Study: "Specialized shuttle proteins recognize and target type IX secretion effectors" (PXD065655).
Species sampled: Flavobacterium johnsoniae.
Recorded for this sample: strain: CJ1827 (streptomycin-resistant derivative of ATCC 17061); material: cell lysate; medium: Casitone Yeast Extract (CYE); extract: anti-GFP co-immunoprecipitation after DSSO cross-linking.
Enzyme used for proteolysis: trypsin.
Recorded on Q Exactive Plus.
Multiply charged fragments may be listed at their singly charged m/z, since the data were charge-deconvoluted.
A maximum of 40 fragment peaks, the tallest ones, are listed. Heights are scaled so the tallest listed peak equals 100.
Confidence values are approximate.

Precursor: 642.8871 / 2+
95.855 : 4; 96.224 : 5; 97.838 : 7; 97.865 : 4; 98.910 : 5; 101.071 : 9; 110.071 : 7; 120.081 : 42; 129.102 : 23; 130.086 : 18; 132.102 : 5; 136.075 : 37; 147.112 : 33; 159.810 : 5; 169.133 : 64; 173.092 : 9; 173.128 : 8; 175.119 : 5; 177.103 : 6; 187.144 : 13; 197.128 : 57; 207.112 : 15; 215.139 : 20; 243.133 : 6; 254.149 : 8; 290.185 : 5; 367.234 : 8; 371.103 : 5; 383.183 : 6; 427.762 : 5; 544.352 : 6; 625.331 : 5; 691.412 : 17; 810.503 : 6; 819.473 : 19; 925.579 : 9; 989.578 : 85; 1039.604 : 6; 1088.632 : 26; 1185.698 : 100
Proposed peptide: VPVGLQFINAVK - 0.99
PTMs: none; Monoisotopic mass: 1283.7602 Da; Share of listed intensity explained: 67%; Measured neutral mass: 1283.760 Da
Peaks accounted for: 101.071 immonium Q; 120.081 immonium F; 129.102 y1-18; 130.086 y1-17; 147.112 y1; 169.133 a2; 197.128 b2; 254.149 int. PVG; 367.234 int. PVGL; 691.412 y6; 819.473 y7; 989.578 y9; 1185.698 y11